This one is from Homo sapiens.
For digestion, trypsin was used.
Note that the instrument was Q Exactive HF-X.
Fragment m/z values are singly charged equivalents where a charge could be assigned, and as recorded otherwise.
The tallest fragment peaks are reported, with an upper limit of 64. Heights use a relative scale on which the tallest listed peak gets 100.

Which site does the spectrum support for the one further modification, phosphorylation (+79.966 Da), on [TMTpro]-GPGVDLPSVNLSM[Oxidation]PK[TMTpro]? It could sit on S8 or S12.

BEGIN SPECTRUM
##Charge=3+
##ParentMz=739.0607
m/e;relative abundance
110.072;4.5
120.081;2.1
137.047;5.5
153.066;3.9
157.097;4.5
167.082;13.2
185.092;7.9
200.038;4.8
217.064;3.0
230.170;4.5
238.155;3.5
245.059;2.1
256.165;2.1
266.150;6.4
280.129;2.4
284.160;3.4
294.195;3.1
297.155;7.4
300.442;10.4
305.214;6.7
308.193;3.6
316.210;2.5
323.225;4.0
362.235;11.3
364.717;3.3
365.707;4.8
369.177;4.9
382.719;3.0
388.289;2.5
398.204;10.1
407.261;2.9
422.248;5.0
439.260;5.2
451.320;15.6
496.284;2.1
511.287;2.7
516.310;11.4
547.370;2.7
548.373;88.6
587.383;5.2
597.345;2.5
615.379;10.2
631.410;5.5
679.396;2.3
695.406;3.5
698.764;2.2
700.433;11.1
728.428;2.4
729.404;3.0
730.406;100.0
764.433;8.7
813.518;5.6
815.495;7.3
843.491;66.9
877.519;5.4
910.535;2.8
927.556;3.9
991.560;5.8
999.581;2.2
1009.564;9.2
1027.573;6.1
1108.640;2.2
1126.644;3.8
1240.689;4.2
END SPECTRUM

Fits S12, not S8: b8+ at 1027.573, b9+ at 1126.644 and b10+ at 1240.689. The site of modification is S12; the peptide is [TMTpro]-GPGVDLPSVNLS[Phospho]M[Oxidation]PK[TMTpro].

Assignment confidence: 99%
Annotation:
157.097 → GV internal
167.082 → PS-H2O internal
185.092 → PS internal
266.150 → PSV-H2O internal
284.160 → PSV internal
305.214 → whole tag
362.235 → b1+
369.177 → PGVD internal
382.719 → y4-H3PO4++
398.204 → PSVN internal
439.260 → y5-H3PO4++
451.320 → y1+
496.284 → y6-H3PO4++
511.287 → PSVNL internal
516.310 → b3+
548.373 → y2+
587.383 → a4+
615.379 → b4+
631.410 → y3-CH4SO+
695.406 → y3+
730.406 → b5+
764.433 → y4-H3PO4+
815.495 → a6+
843.491 → b6+
877.519 → y5-H3PO4+
991.560 → y6-H3PO4+
999.581 → a8+
1009.564 → b8-H2O+
1027.573 → b8+
1108.640 → b9-H2O+
1126.644 → b9+
1240.689 → b10+